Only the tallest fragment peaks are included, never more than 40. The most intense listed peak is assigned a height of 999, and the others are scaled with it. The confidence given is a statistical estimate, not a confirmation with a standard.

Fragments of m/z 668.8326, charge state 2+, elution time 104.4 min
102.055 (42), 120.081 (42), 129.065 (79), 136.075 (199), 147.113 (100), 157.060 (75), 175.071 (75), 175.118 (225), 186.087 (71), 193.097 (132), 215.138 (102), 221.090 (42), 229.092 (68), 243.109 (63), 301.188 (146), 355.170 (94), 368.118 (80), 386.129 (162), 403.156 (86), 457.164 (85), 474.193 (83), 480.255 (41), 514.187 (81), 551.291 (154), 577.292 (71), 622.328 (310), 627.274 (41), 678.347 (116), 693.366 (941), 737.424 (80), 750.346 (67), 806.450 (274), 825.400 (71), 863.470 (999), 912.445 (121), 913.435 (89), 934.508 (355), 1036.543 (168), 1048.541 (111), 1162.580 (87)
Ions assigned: internal-AG at 129.07, Y immonium at 136.08, b2-H2O at 157.06, b2 at 175.07, y1 at 175.12, internal-NA at 186.09, internal-GGN at 229.09, internal-GNA at 243.11, b5-NH3 at 386.13, b5 at 403.16, b6-NH3 at 457.16, b6 at 474.19, y4 at 480.26, b7-NH3 at 514.19, y5 at 551.29, y6 at 622.33, b8-NH3 at 627.27, y7 at 693.37, y8 at 806.45, y9 at 863.47, y10 at 934.51, y11 at 1048.54
Shortlist:
#1 SSGGNAGIAAAYAAR | firm, 99%
Modifications: none | Calculated mass: 1335.6531 Da | Precursor mass error: -1.9 ppm | Intensity explained: 74% | Cleavages seen: 10 of 14 | Source protein: Serine dehydratase-like (SDSL, Q96GA7) | Species: Homo sapiens | Stretches of unproven order: Y12-A14

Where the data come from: The sample derives from Homo sapiens. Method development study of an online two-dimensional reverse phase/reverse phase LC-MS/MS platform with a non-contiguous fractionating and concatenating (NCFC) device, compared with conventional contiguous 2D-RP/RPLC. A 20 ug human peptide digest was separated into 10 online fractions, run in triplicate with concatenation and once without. Experimental condition: fraction: 10. Which fragmentation method? HCD.